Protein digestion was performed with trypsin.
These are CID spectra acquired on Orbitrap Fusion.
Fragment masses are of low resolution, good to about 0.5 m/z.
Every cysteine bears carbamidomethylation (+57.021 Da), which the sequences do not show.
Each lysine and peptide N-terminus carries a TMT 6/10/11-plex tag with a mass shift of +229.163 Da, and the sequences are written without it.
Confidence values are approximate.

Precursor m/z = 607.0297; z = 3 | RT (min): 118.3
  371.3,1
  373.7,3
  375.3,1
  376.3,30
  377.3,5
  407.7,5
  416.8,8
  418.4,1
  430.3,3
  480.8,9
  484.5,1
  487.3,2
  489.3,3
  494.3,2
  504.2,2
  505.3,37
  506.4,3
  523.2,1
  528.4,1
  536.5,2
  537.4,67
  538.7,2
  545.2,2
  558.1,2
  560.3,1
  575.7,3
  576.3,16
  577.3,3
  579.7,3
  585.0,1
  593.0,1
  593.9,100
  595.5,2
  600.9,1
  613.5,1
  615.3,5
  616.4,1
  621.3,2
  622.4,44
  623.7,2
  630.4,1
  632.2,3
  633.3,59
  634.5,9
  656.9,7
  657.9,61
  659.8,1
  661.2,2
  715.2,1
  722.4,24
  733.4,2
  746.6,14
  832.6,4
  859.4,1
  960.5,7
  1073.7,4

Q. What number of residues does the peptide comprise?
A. 13 residues.

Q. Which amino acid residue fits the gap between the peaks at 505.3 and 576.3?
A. Difference 71.0, in line with alanine (A) (residue mass 71.0).

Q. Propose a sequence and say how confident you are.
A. {"FPASTVQILGAEK": 0.99}

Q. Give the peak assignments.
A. y5²⁺ at 373.7, y1 at 376.3, b1 at 377.3, b6²⁺ at 416.8, y6²⁺ at 430.3, b7²⁺ at 480.8, y2-H2O at 487.3, y7²⁺ at 494.3, y2 at 505.3, y2 M+1 at 506.4, b8²⁺ at 537.4, b3 at 545.2, y3 at 576.3, y3 M+1 at 577.3, b9²⁺ at 593.9, b10²⁺ at 622.4, y4 at 633.3, b11²⁺ at 657.9, b5 at 733.4, y5 at 746.6, b6 at 832.6, b7 at 960.5, b8 at 1073.7